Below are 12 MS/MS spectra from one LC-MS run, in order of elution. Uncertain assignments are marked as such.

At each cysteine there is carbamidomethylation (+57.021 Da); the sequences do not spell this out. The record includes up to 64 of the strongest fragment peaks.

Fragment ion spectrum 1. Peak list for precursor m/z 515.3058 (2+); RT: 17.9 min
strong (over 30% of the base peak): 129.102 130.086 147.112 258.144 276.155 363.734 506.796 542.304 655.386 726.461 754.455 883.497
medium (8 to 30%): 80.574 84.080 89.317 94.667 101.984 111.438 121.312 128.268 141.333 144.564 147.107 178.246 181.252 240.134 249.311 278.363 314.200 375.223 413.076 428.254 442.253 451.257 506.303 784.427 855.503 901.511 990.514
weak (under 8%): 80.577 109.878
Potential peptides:
#1 RKQELVEK [65%]
#2 another sequence or form [35%]
Measured neutral mass: 1028.597 Da
Ion assignments: b6 754.455, y1 147.112, b7 883.497, y2 276.155, y1-H2O 129.102, y2-H2O 258.144, precursor-NH3++ 506.796, a6 726.461, b5 655.386, b4 542.304, y1-NH3 130.086, a7 855.503, K-NH3 immonium 84.080, precursor-H2O++ 506.303, y3 375.223, b7++ 442.253

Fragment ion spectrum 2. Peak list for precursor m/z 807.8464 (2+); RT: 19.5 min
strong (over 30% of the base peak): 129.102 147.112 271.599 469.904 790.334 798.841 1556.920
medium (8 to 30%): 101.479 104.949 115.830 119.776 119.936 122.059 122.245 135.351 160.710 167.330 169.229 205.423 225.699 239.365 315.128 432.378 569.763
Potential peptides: no reliable match
Measured neutral mass: 1613.678 Da

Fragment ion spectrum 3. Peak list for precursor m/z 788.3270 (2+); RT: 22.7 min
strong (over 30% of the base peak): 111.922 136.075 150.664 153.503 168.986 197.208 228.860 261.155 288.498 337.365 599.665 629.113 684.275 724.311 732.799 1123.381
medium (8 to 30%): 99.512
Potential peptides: unknown
Measured neutral mass: 1574.639 Da

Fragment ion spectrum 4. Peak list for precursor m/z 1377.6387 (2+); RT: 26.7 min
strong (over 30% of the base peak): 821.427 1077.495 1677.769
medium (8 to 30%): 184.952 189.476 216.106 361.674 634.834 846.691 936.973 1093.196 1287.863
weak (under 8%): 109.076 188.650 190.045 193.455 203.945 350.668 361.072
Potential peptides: unidentified
Measured neutral mass: 2753.263 Da

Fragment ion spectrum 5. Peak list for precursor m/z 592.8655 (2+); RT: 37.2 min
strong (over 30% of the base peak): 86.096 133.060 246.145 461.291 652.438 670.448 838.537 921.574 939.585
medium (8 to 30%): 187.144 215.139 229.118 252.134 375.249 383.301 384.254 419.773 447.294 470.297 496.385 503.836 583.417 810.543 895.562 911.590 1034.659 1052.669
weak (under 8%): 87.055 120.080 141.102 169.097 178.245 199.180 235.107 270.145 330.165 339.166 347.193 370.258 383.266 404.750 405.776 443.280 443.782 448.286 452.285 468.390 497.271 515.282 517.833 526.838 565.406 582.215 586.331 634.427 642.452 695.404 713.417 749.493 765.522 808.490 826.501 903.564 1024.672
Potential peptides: no confident match
Measured neutral mass: 1183.716 Da

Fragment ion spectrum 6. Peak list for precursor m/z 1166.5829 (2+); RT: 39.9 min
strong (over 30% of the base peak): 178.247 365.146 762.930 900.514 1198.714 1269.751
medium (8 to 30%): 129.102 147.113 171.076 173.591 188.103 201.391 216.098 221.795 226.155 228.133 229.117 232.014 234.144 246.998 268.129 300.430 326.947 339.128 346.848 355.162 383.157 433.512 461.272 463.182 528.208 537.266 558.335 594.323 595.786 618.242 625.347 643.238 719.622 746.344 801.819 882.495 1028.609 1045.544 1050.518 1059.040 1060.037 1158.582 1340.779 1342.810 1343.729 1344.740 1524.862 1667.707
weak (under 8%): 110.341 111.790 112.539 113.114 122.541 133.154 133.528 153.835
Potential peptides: unassigned
Measured neutral mass: 2331.151 Da

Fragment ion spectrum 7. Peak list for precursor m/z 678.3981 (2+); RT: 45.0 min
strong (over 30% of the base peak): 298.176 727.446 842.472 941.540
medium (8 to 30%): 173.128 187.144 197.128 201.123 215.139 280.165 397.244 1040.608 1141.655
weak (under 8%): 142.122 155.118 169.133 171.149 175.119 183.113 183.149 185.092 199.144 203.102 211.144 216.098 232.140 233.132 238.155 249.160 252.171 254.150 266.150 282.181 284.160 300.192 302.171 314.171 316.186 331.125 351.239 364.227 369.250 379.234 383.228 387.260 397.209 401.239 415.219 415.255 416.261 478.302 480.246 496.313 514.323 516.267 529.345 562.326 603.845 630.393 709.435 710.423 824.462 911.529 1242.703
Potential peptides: unassigned
Measured neutral mass: 1354.782 Da

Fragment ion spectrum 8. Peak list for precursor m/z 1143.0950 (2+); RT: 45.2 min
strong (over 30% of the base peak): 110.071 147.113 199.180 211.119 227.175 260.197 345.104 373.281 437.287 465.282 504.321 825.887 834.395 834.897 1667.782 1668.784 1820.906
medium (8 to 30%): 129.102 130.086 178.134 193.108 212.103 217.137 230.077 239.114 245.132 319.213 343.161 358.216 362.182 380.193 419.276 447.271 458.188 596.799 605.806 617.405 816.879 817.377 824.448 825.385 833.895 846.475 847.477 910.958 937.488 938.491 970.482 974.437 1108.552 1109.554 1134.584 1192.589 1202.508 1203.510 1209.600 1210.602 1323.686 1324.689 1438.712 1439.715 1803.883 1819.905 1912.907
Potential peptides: unassigned
Measured neutral mass: 2284.175 Da
A peptide near this m/z would explain some peaks: IITHPNFNGNTLDNDIMLIK, charge 2, m/z 1142.09; its peaks: y1 147.113, b2 227.175, y2 260.197, y3 373.281, b4 465.282, y4 504.321, y5 617.405, y7 846.475, b8 937.488, b10 1108.552, b11 1209.600

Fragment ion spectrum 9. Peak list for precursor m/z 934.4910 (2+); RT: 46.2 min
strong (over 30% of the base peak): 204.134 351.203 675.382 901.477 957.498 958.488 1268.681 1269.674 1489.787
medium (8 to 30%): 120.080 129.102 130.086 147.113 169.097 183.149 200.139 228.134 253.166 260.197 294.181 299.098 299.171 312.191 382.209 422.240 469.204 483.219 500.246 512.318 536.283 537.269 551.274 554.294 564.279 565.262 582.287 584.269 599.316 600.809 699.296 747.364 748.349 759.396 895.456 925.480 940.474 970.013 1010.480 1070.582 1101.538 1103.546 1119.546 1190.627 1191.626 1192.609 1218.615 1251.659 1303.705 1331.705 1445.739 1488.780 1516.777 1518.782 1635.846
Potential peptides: no peptide assigned
Measured neutral mass: 1866.967 Da
A peptide near this m/z would explain some peaks: LREIYPEMSVLNAFGK, charge 2, m/z 933.99; its peaks: y1 147.113, y2 204.134, y3 351.203, y4 422.240, b4 512.318, y5 536.283, b5 675.382, b7 901.477, b9 1119.546, y11 1192.609, b10 1218.615, b11 1331.705, b12 1445.739, b13 1516.777

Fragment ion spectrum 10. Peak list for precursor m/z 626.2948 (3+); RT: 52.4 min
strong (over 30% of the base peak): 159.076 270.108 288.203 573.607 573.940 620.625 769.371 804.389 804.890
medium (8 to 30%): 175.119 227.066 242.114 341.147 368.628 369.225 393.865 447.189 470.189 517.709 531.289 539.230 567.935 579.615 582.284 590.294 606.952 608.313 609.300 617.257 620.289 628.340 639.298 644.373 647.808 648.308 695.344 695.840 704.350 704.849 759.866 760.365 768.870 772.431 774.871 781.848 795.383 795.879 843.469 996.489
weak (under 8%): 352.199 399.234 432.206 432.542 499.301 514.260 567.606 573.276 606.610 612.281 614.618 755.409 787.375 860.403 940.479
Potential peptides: no peptide assigned
Measured neutral mass: 1875.863 Da

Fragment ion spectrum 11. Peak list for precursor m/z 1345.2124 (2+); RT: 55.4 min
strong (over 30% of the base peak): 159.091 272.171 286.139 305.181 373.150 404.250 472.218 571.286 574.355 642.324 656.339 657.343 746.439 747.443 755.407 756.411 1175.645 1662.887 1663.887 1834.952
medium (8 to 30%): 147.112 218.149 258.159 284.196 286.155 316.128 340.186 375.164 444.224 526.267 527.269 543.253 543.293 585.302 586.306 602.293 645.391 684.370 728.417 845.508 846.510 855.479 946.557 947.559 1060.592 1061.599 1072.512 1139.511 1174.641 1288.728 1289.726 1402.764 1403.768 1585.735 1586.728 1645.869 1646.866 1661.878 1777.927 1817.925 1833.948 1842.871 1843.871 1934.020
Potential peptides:
#1 AQFPIIM(+15.99)SSLREM(+15.99)LKGVPNDVLAK [65%]
#2 another sequence or form [35%]
Measured neutral mass: 2688.410 Da
Ion assignments: b16 1834.952, b4 444.224, b17 1934.020, b15 1777.927, y2 218.149, b16-NH3 1817.925, y1 147.112
Probably mixed in: VGEWVIAVGNPYNLNNTVTAGIVSAK, charge 2, m/z 1343.71; its peaks: b3 286.139, y3 305.181, y4 404.250, b4 472.218, b5 571.286, y6 574.355, y7 645.391, b6 684.370, y8 746.439, b7 755.407, y9 845.508, y10 946.557, y11 1060.592, y12 1174.641, y16 1661.878

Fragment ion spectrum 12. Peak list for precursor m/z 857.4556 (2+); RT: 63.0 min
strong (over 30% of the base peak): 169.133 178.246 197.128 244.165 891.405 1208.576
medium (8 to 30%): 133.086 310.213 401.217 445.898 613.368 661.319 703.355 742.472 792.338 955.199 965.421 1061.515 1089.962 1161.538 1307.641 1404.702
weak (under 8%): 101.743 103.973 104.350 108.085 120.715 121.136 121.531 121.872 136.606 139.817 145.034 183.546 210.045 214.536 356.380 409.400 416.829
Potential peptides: no peptide assigned
Measured neutral mass: 1712.897 Da

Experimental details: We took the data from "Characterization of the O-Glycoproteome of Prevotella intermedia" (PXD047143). The biological source of the sample is Prevotella intermedia ATCC 25611 = DSM 20706. Prevotella intermedia was fractionated into membrane, soluble, detergent-extracted inner membrane and outer membrane vesicle samples to characterise its O-glycoproteome. Some membrane and vesicle samples were partially deglycosylated with trifluoromethanesulfonic acid. Proteins were separated by SDS-PAGE into 12 gel segments, digested and analysed by LC-MS/MS. Enzymatic digestion was performed using trypsin. What were the spectra measured on? Orbitrap Fusion Lumos.